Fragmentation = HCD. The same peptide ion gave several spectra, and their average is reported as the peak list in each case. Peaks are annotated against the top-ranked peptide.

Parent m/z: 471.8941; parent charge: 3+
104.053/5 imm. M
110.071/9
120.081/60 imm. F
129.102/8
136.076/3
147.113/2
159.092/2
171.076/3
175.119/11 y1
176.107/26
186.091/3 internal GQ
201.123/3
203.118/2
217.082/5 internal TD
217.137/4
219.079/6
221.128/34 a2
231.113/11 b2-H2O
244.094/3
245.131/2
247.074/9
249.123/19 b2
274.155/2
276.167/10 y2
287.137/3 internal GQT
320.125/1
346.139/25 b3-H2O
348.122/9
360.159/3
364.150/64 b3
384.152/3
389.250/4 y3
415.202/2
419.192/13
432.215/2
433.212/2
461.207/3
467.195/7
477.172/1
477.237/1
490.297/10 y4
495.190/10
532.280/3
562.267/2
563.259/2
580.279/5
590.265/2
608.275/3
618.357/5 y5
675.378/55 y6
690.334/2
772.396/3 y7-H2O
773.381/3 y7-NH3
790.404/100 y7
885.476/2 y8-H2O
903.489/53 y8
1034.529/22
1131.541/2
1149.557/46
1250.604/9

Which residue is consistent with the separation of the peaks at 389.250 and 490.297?
The residue mass of threonine (T) is 101.048, which matches the gap of 101.047.

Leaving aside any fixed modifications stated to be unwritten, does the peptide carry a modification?
Yes. To be listed: oxidation on M4.

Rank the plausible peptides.
FTDM[Oxidation]IDGQTITR
Confidence in the match: near certain, 99%
Alternative assignments: nothing close